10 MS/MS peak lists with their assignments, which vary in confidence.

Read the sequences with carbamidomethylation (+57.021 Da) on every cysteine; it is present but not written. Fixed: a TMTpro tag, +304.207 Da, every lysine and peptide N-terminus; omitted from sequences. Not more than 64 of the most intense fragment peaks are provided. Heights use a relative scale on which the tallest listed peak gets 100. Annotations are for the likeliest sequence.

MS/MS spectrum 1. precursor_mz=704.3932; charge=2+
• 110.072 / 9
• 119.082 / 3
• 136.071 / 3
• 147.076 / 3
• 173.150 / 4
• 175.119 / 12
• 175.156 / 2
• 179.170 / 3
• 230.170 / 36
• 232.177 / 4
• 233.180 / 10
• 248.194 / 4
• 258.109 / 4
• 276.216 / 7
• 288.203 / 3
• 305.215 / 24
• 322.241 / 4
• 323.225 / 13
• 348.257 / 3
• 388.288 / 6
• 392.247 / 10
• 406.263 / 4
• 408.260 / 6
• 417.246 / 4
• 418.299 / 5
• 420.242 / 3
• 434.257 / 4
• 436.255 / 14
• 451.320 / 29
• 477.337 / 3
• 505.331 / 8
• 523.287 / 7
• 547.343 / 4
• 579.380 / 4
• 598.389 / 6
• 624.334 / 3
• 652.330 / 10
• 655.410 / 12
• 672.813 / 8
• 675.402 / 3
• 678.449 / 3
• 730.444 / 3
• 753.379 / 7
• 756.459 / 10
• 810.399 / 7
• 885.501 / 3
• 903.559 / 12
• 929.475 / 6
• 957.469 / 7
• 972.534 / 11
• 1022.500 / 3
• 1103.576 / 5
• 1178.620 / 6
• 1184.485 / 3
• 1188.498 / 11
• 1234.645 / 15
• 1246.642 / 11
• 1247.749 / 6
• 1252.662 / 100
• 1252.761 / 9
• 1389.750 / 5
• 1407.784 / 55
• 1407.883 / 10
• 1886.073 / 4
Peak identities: 451.320 is y1; 598.389 is y2; 655.410 is y3; 756.459 is y4; 885.501 is y5; 972.534 is y6; 436.255 is b1; 523.287 is b2; 652.330 is b3; 753.379 is b4; 810.399 is b5; 957.469 is b6; 408.260 is a1; 624.334 is a3; 929.475 is a6; 1407.784 is p; 305.215 is tag ion
Suggested sequence: MSETGFK
Reliability: 0.99
Calculated monoisotopic mass: 1406.7725 Da; Error: -0.5 ppm

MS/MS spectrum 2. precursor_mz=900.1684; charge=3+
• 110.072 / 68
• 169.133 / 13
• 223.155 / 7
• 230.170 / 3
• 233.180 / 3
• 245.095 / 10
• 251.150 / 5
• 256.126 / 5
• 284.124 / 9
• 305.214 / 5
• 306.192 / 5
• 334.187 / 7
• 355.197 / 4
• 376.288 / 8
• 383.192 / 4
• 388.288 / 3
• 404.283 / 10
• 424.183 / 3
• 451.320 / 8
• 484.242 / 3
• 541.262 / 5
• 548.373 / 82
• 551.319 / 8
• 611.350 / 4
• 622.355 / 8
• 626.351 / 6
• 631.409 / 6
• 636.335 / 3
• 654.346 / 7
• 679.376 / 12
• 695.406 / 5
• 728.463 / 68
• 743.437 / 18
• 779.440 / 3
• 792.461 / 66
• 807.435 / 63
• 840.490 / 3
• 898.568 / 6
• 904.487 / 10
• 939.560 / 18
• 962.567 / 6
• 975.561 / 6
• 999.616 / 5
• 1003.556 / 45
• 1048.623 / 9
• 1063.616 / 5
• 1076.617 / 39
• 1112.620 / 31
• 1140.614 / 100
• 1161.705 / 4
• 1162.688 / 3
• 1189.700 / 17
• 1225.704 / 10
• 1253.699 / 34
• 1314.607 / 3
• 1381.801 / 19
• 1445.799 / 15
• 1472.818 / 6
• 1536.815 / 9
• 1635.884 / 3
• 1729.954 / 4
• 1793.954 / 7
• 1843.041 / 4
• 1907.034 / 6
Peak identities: 451.320 is y1; 548.373 is y2; 695.406 is y3; 792.461 is y4; 962.567 is y6; 1063.616 is y7; 1162.688 is y8; 1445.799 is y11; 404.283 is b1; 551.319 is b2; 622.355 is b3; 679.376 is b4; 807.435 is b5; 904.487 is b6; 1003.556 is b7; 1140.614 is b8; 1253.699 is b9; 1536.815 is b12; 1635.884 is b13; 1793.954 is b15; 1907.034 is b16; 631.409 is y3-CH4SO; 728.463 is y4-CH4SO; 898.568 is y6-CH4SO; 999.616 is y7-CH4SO; 1381.801 is y11-CH4SO; 743.437 is b5-CH4SO; 840.490 is b6-CH4SO; 939.560 is b7-CH4SO; 1076.617 is b8-CH4SO; 1189.700 is b9-CH4SO; 1472.818 is b12-CH4SO; 1729.954 is b15-CH4SO; 1843.041 is b16-CH4SO; 376.288 is a1; 779.440 is a5; 975.561 is a7; 1112.620 is a8; 1225.704 is a9; 223.155 is int. HI-CO; 245.095 is int. PM(ox); 251.150 is int. HI; 284.124 is int. PAD; 334.187 is int. PVH; 383.192 is int. PADV; 484.242 is int. PADVT; 541.262 is int. PADVTG; 110.072 is Imm-H; 305.214 is tag ion
Suggested sequence: VM(ox)AGQPVHIPADVTGLPM(ox)PK
Reliability: 0.99
Calculated monoisotopic mass: 2697.4843 Da; Error: -0.3 ppm

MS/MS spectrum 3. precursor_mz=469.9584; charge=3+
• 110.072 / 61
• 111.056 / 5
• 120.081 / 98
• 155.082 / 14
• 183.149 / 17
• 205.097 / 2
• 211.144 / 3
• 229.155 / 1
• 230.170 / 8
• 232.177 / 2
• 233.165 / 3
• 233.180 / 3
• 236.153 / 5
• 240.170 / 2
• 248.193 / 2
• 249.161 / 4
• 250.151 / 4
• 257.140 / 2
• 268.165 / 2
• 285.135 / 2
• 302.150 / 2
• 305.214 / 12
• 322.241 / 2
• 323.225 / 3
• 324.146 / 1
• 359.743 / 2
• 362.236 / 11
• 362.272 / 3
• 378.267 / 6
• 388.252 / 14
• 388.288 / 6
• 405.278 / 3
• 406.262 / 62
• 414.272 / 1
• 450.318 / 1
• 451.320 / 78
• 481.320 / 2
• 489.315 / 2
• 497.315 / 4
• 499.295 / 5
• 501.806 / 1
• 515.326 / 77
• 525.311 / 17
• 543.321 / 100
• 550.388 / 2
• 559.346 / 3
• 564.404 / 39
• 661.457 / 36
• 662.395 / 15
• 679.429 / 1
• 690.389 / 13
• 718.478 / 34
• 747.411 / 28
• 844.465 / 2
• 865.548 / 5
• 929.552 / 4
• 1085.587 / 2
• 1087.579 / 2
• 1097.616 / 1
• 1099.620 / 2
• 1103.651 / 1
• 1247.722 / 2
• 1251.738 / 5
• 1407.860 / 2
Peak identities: 451.320 is y1; 564.404 is y2; 661.457 is y3; 718.478 is y4; 359.743 is y4 2+; 865.548 is y5; 501.806 is y6 2+; 406.262 is b1; 543.321 is b2; 690.389 is b3; 747.411 is b4; 844.465 is b5; 525.311 is b2-H2O; 378.267 is a1; 515.326 is a2; 662.395 is a3; 1407.860 is p; 155.082 is int. GP; 183.149 is int. PL-CO; 205.097 is int. FG; 211.144 is int. PL; 257.140 is int. HF-CO; 268.165 is int. GPL; 285.135 is int. HF; 302.150 is int. FGP; 110.072 is Imm-H; 120.081 is Imm-F; 305.214 is tag ion
Suggested sequence: THFGPLK
Reliability: 0.99
Calculated monoisotopic mass: 1406.8531 Da; Error: +0.2 ppm

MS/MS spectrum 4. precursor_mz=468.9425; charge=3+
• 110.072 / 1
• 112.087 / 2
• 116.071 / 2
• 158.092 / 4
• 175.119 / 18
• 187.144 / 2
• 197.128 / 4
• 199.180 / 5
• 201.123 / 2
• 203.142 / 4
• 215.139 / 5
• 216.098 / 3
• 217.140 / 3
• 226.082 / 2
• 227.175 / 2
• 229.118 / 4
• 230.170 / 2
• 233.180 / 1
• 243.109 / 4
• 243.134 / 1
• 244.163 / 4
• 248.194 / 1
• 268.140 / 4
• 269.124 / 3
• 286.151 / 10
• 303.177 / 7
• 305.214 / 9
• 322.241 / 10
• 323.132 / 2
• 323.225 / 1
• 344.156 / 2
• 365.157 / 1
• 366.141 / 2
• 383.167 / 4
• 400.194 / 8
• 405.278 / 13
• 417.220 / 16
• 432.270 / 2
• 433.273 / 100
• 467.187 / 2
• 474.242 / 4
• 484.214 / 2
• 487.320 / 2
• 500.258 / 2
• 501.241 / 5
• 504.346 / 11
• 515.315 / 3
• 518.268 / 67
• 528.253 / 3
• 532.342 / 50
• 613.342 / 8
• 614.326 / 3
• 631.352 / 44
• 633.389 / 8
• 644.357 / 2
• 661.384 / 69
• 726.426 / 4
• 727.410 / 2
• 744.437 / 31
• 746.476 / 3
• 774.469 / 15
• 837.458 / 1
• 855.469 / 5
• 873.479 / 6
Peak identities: 175.119 is y1; 303.177 is y2; 417.220 is y3; 518.268 is y4; 631.352 is y5; 744.437 is y6; 873.479 is y7; 433.273 is b1; 532.342 is b2; 661.384 is b3; 774.469 is b4; 158.092 is y1-NH3; 286.151 is y2-NH3; 400.194 is y3-NH3; 500.258 is y4-H2O; 501.241 is y4-NH3; 613.342 is y5-H2O; 614.326 is y5-NH3; 726.426 is y6-H2O; 727.410 is y6-NH3; 855.469 is y7-H2O; 515.315 is b2-NH3; 644.357 is b3-NH3; 405.278 is a1; 504.346 is a2; 633.389 is a3; 746.476 is a4; 187.144 is int. LT-CO; 197.128 is int. LT-H2O; 199.180 is int. LL-CO; 201.123 is int. VE-CO; 215.139 is int. LT; 216.098 is int. TN; 227.175 is int. LL; 229.118 is int. VE; 243.109 is int. NQ; 243.134 is int. EL; 344.156 is int. TNQ; 112.087 is Imm-R-NH3; 305.214 is tag ion
Suggested sequence: QVELLTNQR
Reliability: 0.99
Calculated monoisotopic mass: 1403.8057 Da; Error: -0.0 ppm

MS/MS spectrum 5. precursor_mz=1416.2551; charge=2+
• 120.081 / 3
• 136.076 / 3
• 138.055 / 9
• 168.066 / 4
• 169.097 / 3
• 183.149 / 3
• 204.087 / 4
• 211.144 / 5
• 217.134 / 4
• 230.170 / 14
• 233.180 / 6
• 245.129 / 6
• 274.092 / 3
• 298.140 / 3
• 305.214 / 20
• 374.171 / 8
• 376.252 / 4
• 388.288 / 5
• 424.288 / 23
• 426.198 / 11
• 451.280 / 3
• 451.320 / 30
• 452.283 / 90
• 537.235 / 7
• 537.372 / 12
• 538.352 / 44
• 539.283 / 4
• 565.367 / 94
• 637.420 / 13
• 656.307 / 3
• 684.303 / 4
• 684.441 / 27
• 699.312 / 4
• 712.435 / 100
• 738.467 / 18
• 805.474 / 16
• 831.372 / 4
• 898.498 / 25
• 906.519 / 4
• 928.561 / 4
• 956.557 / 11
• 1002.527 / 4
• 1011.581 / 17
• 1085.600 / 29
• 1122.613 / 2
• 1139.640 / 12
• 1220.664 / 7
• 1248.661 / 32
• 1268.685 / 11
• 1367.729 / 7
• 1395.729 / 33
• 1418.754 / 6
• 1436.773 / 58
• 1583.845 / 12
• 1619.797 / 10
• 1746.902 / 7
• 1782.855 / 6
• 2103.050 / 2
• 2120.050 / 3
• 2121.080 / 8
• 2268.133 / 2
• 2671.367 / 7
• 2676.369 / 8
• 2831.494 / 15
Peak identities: 451.320 is y1; 538.352 is y2; 637.420 is y3; 738.467 is y4; 898.498 is y5; 1011.581 is y6; 1139.640 is y7; 1268.685 is y8; 1436.773 is y10; 1583.845 is y11; 1746.902 is y12; 2120.050 is y15; 452.283 is b1; 565.367 is b2; 712.435 is b3; 956.557 is b5; 1085.600 is b6; 1248.661 is b7; 1395.729 is b8; 1122.613 is y7-NH3; 1418.754 is y10-H2O; 2103.050 is y15-NH3; 424.288 is a1; 537.372 is a2; 684.441 is a3; 928.561 is a5; 1220.664 is a7; 1367.729 is a8; 2831.494 is p; 169.097 is int. PA; 217.134 is int. FP-CO; 245.129 is int. FP; 298.140 is int. PAE; 374.171 is int. PFE; 426.198 is int. PAEQ; 537.235 is int. PFEY; 539.283 is int. PAEQL; 684.303 is int. PFEYF; 699.312 is int. PAEQLC; 120.081 is Imm-F; 136.076 is Imm-Y; 305.214 is tag ion
Suggested sequence: FIFPFEYFPAEQLCTVSK
Reliability: 0.99
Calculated monoisotopic mass: 2830.4901 Da; Error: +2.0 ppm

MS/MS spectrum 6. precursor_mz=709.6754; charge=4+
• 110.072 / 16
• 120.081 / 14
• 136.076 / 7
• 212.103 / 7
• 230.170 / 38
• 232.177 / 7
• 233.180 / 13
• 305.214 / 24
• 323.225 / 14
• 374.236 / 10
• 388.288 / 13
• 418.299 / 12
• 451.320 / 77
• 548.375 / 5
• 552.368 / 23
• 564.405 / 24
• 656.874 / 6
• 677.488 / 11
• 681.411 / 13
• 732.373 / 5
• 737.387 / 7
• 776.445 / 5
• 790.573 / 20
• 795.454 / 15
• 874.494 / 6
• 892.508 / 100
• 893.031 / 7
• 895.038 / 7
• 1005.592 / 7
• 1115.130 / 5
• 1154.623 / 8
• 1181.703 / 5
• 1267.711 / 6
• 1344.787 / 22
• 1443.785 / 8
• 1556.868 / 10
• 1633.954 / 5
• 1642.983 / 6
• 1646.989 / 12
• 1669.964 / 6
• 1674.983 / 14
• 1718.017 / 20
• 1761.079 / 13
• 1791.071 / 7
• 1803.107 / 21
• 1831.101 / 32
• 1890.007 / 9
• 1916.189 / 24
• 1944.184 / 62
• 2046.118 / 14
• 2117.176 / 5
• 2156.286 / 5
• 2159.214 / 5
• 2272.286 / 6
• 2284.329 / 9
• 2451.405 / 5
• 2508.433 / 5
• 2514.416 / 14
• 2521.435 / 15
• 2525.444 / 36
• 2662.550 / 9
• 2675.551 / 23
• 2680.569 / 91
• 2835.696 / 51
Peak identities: 451.320 is y1; 564.405 is y2; 677.488 is y3; 2159.214 is b17; 2272.286 is b18; 2835.696 is p; 305.214 is tag ion
Suggested sequence: SVRNLQTSTEVGLIEQVLLK
Reliability: 0.60

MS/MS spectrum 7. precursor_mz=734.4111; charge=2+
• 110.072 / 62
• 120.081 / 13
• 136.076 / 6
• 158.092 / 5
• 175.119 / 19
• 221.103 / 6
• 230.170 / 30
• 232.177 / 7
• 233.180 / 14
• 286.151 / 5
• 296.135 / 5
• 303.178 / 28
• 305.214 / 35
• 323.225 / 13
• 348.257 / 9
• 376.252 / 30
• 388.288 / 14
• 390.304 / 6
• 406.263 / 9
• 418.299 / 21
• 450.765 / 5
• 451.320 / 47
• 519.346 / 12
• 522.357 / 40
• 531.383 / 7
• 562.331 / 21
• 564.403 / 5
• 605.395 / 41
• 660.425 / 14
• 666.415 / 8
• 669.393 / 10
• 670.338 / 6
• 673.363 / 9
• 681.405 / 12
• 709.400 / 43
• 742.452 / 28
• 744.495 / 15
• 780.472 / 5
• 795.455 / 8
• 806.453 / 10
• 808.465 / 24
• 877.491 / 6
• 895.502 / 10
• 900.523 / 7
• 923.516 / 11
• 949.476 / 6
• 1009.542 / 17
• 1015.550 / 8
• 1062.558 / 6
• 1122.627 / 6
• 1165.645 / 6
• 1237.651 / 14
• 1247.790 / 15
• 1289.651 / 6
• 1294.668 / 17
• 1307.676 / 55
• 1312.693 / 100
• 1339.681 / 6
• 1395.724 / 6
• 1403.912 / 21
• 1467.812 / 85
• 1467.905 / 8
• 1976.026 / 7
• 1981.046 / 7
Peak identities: 175.119 is y1; 303.178 is y2; 673.363 is y5; 949.476 is y7; 1062.558 is y8; 406.263 is b1; 519.346 is b2; 666.415 is b3; 795.455 is b4; 923.516 is b5; 1165.645 is b7; 158.092 is y1-NH3; 286.151 is y2-NH3; 1467.812 is p; 120.081 is Imm-F; 305.214 is tag ion
Suggested sequence: TLFEQIEQR
Reliability: 0.90
Calculated monoisotopic mass: 1466.8054 Da; Error: +1.5 ppm

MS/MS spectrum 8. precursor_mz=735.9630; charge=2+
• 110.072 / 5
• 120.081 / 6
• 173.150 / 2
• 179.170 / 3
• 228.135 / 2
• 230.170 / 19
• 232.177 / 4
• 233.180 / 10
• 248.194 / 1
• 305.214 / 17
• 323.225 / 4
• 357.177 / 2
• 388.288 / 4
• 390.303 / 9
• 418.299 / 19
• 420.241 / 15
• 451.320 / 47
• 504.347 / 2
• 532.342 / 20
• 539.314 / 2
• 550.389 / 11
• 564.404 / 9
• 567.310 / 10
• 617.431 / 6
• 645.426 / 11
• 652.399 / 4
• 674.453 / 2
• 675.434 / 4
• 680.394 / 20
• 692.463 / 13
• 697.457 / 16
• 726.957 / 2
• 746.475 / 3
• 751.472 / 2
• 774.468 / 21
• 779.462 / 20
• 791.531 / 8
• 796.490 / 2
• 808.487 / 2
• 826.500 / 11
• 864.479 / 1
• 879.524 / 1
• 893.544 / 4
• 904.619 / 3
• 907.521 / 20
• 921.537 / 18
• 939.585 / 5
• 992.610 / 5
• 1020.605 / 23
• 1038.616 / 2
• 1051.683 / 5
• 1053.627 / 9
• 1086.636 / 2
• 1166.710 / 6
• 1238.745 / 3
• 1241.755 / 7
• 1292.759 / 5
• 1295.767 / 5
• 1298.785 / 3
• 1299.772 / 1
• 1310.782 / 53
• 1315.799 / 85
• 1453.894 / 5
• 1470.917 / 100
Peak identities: 451.320 is y1; 550.389 is y2; 697.457 is y3; 826.500 is y4; 939.585 is y5; 1053.627 is y6; 418.299 is b1; 532.342 is b2; 645.426 is b3; 774.468 is b4; 921.537 is b5; 1020.605 is b6; 808.487 is y4-H2O; 390.303 is a1; 504.347 is a2; 617.431 is a3; 746.475 is a4; 893.544 is a5; 992.610 is a6; 726.957 is p-H2O 2+; 1470.917 is p; 357.177 is int. NIE; 120.081 is Imm-F; 305.214 is tag ion
Suggested sequence: LNIEFVK
Reliability: 0.80
Competing matches: INLEFVK (0.15)

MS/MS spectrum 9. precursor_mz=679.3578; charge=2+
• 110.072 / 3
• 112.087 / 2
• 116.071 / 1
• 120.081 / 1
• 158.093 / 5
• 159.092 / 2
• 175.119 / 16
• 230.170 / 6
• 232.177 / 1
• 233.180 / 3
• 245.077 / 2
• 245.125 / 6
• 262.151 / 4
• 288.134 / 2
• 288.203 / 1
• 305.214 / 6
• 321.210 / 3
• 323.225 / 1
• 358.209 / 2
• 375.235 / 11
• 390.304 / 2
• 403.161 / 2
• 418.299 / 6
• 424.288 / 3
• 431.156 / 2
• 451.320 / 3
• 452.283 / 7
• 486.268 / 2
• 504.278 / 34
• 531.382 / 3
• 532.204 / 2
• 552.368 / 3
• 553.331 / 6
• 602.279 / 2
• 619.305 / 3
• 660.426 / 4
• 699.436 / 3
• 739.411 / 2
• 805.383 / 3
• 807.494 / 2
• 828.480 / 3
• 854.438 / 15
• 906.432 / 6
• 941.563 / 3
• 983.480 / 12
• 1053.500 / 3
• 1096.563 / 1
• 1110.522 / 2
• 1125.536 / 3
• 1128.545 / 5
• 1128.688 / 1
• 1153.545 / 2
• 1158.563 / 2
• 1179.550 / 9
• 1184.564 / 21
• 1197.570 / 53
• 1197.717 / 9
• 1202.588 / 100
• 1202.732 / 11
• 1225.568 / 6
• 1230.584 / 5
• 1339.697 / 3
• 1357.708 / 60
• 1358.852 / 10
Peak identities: 175.119 is y1; 262.151 is y2; 375.235 is y3; 504.278 is y4; 619.305 is y5; 805.383 is y6; 906.432 is y7; 452.283 is b1; 553.331 is b2; 739.411 is b3; 854.438 is b4; 983.480 is b5; 1096.563 is b6; 158.093 is y1-NH3; 245.125 is y2-NH3; 358.209 is y3-NH3; 486.268 is y4-H2O; 602.279 is y5-NH3; 424.288 is a1; 1357.708 is p; 403.161 is int. TWD; 431.156 is int. WDE; 532.204 is int. TWDE; 112.087 is Imm-R-NH3; 120.081 is Imm-F; 159.092 is Imm-W; 305.214 is tag ion
Suggested sequence: FTWDELSR
Reliability: 0.98
Calculated monoisotopic mass: 1356.6999 Da; Error: +0.9 ppm

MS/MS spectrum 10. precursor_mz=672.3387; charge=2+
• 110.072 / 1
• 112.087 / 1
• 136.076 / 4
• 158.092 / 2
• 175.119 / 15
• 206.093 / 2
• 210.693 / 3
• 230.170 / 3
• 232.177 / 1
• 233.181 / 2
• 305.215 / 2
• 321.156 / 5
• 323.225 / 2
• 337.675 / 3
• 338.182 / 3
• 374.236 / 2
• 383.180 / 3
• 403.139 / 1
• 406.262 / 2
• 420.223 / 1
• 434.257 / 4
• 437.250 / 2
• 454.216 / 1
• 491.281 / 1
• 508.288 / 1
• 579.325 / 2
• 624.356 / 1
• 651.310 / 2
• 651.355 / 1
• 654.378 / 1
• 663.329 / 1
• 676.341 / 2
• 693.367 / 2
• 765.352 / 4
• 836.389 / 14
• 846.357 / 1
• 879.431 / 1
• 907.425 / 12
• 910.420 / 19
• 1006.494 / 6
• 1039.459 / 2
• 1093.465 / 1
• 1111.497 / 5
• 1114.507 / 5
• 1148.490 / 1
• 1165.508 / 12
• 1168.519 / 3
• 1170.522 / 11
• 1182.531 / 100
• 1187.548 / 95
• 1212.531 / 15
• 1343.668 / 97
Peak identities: 175.119 is y1; 338.182 is y2; 437.250 is y3; 508.288 is y4; 579.325 is y5; 693.367 is y6; 910.420 is y8; 434.257 is b1; 491.281 is b2; 651.310 is b3; 765.352 is b4; 836.389 is b5; 907.425 is b6; 1006.494 is b7; 158.092 is y1-NH3; 321.156 is y2-NH3; 420.223 is y3-NH3; 676.341 is y6-NH3; 406.262 is a1; 879.431 is a6; 663.329 is p-H2O 2+; 1343.668 is p; 403.139 is int. GCNA; 112.087 is Imm-R-NH3; 136.076 is Imm-Y; 305.215 is tag ion
Suggested sequence: EGCNAAVYR
Reliability: 0.99
Calculated monoisotopic mass: 1342.6624 Da; Error: +0.3 ppm

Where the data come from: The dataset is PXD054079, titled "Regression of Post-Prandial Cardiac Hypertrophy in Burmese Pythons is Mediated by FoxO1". The sample derives from Python bivittatus. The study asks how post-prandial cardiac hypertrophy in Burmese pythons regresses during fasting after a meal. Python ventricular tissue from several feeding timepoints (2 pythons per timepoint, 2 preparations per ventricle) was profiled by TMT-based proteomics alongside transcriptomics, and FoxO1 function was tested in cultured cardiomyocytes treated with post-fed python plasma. Digest: trypsin. For these measurements the instrument was Q Exactive HF-X. The peak lists were processed by MaxQuant, which moves fragments of known charge to their 1+ m/z.